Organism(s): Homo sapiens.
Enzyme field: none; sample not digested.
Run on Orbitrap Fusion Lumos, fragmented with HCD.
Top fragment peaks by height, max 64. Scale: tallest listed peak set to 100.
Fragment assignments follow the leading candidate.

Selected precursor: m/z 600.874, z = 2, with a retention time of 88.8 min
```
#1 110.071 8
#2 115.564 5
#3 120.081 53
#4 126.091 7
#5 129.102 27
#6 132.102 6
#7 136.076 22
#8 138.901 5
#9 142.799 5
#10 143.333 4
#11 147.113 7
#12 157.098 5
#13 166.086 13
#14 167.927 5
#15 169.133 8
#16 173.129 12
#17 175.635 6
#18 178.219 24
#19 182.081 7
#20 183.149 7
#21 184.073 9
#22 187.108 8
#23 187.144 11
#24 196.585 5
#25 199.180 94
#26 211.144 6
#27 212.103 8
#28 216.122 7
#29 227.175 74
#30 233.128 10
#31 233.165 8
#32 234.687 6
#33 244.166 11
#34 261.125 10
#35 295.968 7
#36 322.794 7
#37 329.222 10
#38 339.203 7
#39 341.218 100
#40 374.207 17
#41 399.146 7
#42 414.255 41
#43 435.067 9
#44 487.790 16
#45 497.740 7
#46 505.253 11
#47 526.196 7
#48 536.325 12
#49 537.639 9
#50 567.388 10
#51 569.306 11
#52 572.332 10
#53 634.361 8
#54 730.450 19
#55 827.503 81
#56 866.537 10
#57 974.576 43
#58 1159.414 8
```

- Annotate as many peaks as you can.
  147.113 -> y1, 244.166 -> y2, 341.218 -> y3, 567.388 -> y5, 730.450 -> y6, 827.503 -> y7, 414.255 -> y7^2, 974.576 -> y8, 487.790 -> y8^2, 227.175 -> b2, 634.361 -> b5, 129.102 -> y1-18, 199.180 -> a2, 183.149 -> internal LP-28, 211.144 -> internal LP, 233.128 -> internal PY-28, 261.125 -> internal PY, 374.207 -> internal PYI, 120.081 -> immonium F, 136.076 -> immonium Y

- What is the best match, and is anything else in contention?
  LLFPYILPPK 0.99

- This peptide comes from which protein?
  Sorting nexin-14 (SNX14, Q9Y5W7), residues 250 to 259.